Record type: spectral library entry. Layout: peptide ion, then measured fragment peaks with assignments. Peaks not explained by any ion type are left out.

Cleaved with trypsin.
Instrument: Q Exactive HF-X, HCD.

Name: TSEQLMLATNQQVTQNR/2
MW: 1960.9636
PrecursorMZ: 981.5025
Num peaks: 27
175.121 16 y1
258.112 14 int EQ
289.166 19 y2
300.123 11 b3-H2O
345.144 13 int SEQ
417.226 16 y3
446.193 24 b4
458.227 8 int SEQL
518.274 59 y4
531.288 10 a5
541.268 16 b5-H2O
559.279 30 b5
617.346 19 y5
672.310 12 b6-H2O
690.321 21 b6
745.405 18 y6
803.402 14 b7
873.465 17 y7
972.983 9 p-NH3 2+
987.510 35 y8
1071.533 9 b10-H2O
1088.559 75 y9
1142.570 14 y10-NH3
1159.596 100 y10
1272.681 64 y11
1403.724 54 y12
1516.813 16 y13
Conf.: 0.99